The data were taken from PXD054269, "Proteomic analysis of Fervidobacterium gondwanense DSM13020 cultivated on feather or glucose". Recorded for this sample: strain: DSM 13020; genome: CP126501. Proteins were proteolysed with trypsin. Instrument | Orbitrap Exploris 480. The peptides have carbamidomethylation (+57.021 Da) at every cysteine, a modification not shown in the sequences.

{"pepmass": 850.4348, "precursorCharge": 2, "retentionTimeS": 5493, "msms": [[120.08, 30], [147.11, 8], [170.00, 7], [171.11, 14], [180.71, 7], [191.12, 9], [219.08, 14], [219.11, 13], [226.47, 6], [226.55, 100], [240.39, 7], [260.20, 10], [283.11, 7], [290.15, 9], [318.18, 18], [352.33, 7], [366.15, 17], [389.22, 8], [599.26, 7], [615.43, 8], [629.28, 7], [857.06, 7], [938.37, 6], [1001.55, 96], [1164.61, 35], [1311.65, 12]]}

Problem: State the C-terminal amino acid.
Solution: The residue is lysine (K).

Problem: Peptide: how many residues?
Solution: The peptide has 15 residues.

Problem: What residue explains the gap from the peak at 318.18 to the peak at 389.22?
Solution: The residue mass of alanine (A) is 71.04, which matches the gap of 71.04.

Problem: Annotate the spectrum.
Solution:
147.11  y1 +K
260.20  y2 +L
1001.55  y9
1164.61  y10 +Y
1311.65  y11 +M[Oxidation]
171.11  b2 +VA
318.18  b3 +F
389.22  b4 +A
191.12  int(AF-CO)
219.08  int(AM[Oxidation])
219.11  int(AF)
290.15  int(AFA)
366.15  int(FAM[Oxidation])
629.28  int(PTSIDD)
120.08  Imm-F

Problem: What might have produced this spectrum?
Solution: VAFAM[Oxidation]YPTSIDDLLK, 99%

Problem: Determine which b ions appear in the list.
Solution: b2, b3 and b4.

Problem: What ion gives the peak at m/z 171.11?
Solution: The peak at m/z 171.11 is assigned to b2, which represents the first 2 residues (VA), charge 1+.

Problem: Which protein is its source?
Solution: Uncharacterized conserved protein, DUF1015 family (SAMN02745226_00796, A0A1M7SDN8), residues 369 to 383.

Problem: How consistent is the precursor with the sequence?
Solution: Error +0.7 ppm vs. calculated m/z 850.4342.